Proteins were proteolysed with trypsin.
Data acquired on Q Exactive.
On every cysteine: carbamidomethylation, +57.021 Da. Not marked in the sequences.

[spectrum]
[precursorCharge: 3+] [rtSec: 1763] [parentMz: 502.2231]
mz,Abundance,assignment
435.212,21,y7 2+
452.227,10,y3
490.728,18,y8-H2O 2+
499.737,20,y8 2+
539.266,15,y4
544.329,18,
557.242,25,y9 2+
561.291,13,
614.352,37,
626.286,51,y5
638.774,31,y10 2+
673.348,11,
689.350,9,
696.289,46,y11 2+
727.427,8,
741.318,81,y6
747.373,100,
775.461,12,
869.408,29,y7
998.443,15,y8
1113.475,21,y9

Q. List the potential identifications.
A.
#1 LDYDEKDSSYNR, probability 0.99

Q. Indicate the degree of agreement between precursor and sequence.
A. The deviation from the calculated m/z of 502.2232 is -0.2 ppm.

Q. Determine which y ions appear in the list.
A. y3, y4, y5, y6, y7, y8, y9, y10 and y11.

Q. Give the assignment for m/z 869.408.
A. The signal at m/z 869.408 is annotated y7: the last 7 residues (KDSSYNR), charge 1+.